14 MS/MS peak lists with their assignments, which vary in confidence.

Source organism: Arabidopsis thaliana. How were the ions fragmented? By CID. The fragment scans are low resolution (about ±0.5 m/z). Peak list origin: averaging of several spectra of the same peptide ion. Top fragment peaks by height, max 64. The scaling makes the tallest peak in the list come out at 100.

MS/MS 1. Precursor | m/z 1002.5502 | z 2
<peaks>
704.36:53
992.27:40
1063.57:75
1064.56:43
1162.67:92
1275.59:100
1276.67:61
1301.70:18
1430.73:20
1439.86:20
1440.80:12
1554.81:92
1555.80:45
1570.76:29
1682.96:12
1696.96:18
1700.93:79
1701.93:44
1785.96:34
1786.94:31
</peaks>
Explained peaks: 704.36 b4 | 1063.57 b7 | 1162.67 b8 | 1275.59 b9 | 1064.56 b7 13C | 1276.67 b9 13C
Putative peptide: [+304.2054]-GNVEMVEVIYDK[+304.2054]
Match probability: 90%

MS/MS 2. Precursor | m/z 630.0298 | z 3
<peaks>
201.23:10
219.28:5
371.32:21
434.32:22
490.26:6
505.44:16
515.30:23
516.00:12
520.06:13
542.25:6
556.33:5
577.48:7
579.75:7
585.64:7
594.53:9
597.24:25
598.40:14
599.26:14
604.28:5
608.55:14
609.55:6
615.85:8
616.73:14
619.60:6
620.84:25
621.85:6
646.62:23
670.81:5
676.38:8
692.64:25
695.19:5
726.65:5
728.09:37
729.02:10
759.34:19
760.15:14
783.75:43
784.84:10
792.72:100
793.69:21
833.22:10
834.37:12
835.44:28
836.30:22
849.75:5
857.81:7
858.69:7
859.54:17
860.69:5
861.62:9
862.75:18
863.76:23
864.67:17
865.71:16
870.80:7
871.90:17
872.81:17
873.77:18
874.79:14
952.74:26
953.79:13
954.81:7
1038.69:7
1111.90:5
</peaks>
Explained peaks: 371.32 y3 | 515.30 y6(2+) | 608.55 y8(2+) | 692.64 y10(2+) | 728.09 y11(2+) | 434.32 b1 | 505.44 b2 | 859.54 b6 | 646.62 b7(2+) | 695.19 b8(2+) | 759.34 b9(2+) | 857.81 b11(2+) | 860.69 b6 13C
Putative peptide: [+304.2054]-EAPAGEK[+304.2054]PEPVR
Match probability: 99%
Organism: Arabidopsis thaliana

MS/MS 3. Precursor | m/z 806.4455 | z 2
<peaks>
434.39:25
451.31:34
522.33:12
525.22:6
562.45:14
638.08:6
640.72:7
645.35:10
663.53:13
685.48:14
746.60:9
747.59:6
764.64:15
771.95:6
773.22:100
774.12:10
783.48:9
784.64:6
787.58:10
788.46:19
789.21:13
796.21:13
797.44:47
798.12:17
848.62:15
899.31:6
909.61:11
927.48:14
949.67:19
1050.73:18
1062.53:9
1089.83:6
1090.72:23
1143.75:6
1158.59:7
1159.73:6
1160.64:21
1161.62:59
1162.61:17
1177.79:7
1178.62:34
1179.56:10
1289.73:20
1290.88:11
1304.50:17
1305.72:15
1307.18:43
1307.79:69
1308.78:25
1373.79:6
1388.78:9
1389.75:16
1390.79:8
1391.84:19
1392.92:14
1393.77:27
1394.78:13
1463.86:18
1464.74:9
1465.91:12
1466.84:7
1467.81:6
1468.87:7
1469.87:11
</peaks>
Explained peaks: 451.31 y1 | 522.33 y2 | 685.48 y3 | 848.62 y4 | 949.67 y5 | 1050.73 y6 | 1178.62 y7 | 434.39 b1 | 562.45 b2 | 663.53 b3 | 764.64 b4 | 927.48 b5 | 1090.72 b6 | 1161.62 b7 | 645.35 b3-H2O | 746.60 b4-H2O | 909.61 b5-H2O | 1143.75 b7-H2O | 797.44 precursor-H2O(2+) | 1162.61 b7 13C | 1179.56 y7 13C
Putative peptide: [+304.2054]-EQTTYYAK[+304.2054]
Match probability: 99%
Organism: Arabidopsis thaliana

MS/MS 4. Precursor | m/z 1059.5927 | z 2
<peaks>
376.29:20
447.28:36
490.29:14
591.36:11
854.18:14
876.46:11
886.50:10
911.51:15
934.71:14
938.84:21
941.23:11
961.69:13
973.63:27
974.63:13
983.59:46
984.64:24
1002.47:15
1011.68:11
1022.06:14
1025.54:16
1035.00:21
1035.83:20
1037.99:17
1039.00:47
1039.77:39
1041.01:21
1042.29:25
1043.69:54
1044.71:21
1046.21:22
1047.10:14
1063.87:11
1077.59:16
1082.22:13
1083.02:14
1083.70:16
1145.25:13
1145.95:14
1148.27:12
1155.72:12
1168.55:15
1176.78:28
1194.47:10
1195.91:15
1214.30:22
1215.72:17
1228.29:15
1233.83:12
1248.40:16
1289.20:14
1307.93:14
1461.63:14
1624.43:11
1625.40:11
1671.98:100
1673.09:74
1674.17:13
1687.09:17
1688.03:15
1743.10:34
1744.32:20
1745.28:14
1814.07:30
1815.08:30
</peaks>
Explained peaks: 886.50 y8 | 973.63 y9 | 1461.63 y13 | 1671.98 y15 | 1743.10 y16 | 376.29 b1 | 447.28 b2 | 1687.09 b13 | 974.63 y9 13C | 1673.09 y15 13C | 1688.03 b13 13C
Putative peptide: [+304.2054]-AAPLMEEVSLLIDAVSR
Match probability: 90%
Organism: Arabidopsis thaliana

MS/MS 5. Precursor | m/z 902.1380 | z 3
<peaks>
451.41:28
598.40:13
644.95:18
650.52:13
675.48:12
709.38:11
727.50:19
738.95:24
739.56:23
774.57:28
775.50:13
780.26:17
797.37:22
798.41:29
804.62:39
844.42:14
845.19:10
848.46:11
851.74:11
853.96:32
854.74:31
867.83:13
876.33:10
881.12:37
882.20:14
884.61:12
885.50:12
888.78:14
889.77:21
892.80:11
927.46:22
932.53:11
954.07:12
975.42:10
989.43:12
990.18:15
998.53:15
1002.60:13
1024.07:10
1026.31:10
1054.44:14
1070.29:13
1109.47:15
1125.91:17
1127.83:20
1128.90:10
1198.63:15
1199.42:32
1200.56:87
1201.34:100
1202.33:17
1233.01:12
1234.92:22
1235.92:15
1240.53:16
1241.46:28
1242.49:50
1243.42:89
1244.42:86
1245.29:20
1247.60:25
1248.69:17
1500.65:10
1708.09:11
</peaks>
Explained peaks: 451.41 y1 | 598.40 y2 | 727.50 y3 | 798.41 y4 | 927.46 y5 | 998.53 y6 | 650.52 y9(2+) | 675.48 b4 | 774.57 b5 | 932.53 b7 | 1247.60 b10 | 738.95 b13(2+) | 804.62 b14(2+) | 853.96 b15(2+) | 889.77 b16(2+) | 954.07 b17(2+) | 989.43 b18(2+) | 1054.44 b19(2+) | 709.38 y3-H2O | 1127.83 b20(2+) or y20-NH3(2+) | 775.50 b5 13C | 1248.69 b10 13C
Putative peptide: [+304.2054]-EGAIVSASDISAAMVAEAEM[+15.9949]K[+304.2054]
Match probability: 90%
Organism: Arabidopsis thaliana

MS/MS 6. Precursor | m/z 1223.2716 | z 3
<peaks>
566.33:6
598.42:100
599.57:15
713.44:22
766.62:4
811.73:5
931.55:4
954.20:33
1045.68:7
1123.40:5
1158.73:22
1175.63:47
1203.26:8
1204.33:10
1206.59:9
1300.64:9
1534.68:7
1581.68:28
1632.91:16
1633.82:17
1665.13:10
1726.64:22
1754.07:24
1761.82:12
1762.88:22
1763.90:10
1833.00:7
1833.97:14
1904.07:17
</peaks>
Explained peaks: 598.42 y5 | 1175.63 y10 | 954.20 y17(2+) | 566.33 b3 | 1632.91 b13 | 1761.82 b14 | 1833.00 b15 | 1904.07 b16 | 1123.40 y20-H2O(2+) | 713.44 y6 or b4 | 599.57 y5 13C | 1633.82 b13 13C
Putative peptide: [+304.2054]-GFGFVTMSSVSEVEAAAQQFN[+0.9840]GYELDGRPLR
Match probability: 85%
Organism: Arabidopsis thaliana

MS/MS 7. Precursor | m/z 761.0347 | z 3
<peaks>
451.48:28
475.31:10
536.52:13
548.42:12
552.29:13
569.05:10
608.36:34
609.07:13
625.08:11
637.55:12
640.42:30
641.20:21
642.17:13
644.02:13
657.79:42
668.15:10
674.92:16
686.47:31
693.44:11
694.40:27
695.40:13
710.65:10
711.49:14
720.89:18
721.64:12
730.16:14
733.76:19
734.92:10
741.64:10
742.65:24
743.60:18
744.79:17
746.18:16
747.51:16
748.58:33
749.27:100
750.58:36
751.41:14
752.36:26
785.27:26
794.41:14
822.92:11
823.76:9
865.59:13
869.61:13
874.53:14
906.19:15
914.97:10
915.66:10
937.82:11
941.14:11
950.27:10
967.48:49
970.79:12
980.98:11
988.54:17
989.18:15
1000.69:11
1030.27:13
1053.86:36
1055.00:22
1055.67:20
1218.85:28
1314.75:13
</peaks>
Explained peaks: 536.52 y4 | 637.55 y5 | 694.40 y6 | 967.48 y9 | 1030.27 b6 | 608.36 b8(2+) | 1314.75 b9 | 657.79 b9(2+) | 686.47 b10(2+) | 730.16 b11(2+) | 794.41 b12(2+) | 822.92 b13(2+) | 1053.86 b17(2+) | 748.58 y14-H2O(2+) | 695.40 y6 13C
Putative peptide: [+304.2054]-GQMFDM[+15.9949]QGVGSEGTTFLR
Match probability: 55%
Other possibilities: [+304.2054]-GQM[+15.9949]FDMQGVGSEGTTFLR [35%]
Organism: Arabidopsis thaliana

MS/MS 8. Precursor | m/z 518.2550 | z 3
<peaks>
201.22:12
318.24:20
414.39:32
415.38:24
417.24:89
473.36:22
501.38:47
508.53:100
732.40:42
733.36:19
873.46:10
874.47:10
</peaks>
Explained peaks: 732.40 b4 | 417.24 b5(2+) | 473.36 y4-H2O | 733.36 b4 13C
Putative peptide: [+304.2054]-GLQETDGGDSNR
Match probability: 60%

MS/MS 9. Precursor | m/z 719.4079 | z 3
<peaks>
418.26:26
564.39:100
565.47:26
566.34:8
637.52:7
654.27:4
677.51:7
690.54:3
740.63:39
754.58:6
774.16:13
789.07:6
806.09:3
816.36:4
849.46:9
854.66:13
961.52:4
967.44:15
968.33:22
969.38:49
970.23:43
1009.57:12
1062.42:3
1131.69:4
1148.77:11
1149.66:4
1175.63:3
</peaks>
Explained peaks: 564.39 y2 | 677.51 y3 | 849.46 y5 | 1009.57 y6 | 690.54 y10(2+) | 418.26 b1 | 654.27 b9(2+) | 740.63 b11(2+) | 565.47 y2 13C
Putative peptide: [+304.2054]-IETELSGIC[+57.0215]DGILK[+304.2054]
Match probability: 99%
Organism: Arabidopsis thaliana

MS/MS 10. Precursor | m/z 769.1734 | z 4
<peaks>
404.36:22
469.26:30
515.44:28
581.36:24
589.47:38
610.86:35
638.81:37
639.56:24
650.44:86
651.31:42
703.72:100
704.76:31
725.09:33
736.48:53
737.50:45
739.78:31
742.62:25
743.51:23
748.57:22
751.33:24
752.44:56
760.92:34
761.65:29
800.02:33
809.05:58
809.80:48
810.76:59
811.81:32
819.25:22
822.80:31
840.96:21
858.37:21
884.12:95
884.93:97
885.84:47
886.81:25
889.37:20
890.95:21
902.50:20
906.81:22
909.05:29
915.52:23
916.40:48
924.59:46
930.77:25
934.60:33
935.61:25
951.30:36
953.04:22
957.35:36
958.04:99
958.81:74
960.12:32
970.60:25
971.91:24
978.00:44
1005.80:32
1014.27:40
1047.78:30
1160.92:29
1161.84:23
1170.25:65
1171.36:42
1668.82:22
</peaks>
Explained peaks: 650.44 y6 | 703.72 y10(2+) | 760.92 y11(2+) | 810.76 y12(2+) | 884.12 y13(2+) | 957.35 y14(2+) | 638.81 y14(3+) | 1014.27 y15(2+) | 890.95 y21(3+) | 404.36 b1 | 589.47 b3 | 736.48 b4 | 934.60 b6 | 1047.78 b7 | 1668.82 b12 | 809.05 b16(3+) | 515.44 b2-NH3 | 1160.92 b8 or y18-H2O(2+) | 651.31 y6 13C | 935.61 b6 13C
Putative peptide: [+304.2054]-VQGFPTLLFFVDGEHK[+304.2054]PYTGGR
Match probability: 99%
Organism: Arabidopsis thaliana

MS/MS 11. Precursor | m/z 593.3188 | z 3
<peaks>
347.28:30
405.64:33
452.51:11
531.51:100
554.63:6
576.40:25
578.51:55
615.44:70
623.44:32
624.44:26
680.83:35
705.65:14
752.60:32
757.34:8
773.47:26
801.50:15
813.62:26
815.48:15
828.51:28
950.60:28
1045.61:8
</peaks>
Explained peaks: 347.28 y3 | 950.60 y9 | 531.51 b2 | 828.51 b5 | 1045.61 b7 | 623.44 b9(2+) | 615.44 y12-H2O(2+) | 680.83 y13(2+) or b10(2+)
Putative peptide: [+304.2054]-LLPTVGC[+57.0215]EADAATR
Match probability: 90%

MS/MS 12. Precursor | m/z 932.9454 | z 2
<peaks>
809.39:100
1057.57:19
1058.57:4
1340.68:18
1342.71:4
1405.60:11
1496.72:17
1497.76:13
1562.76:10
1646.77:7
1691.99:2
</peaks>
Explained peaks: 809.39 y7
Putative peptide: [+304.2054]-GVSFM[+15.9949]VDNC[+57.0215]STTAR
Match probability: 60%

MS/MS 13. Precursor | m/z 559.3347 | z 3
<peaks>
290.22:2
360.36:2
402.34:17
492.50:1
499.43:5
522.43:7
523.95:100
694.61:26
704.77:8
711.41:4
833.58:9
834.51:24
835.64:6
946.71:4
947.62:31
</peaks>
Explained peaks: 402.34 y3 | 834.51 b5 | 947.62 b6 | 523.95 b7(2+) | 694.61 b10(2+) | 499.43 y4-H2O | 711.41 y6-H2O | 835.64 b5 13C
Putative peptide: [+304.2054]-LSLTDIVIDINR
Match probability: 90%

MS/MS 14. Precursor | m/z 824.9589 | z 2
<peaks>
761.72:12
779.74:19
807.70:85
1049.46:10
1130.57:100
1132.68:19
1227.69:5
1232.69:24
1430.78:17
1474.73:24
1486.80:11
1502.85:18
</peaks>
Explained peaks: 1130.57 y10 | 1049.46 b7 | 1474.73 b11
Putative peptide: [+304.2054]-TLAQNC[+57.0215]GVNVIR
Match probability: 90%
Organism: Arabidopsis thaliana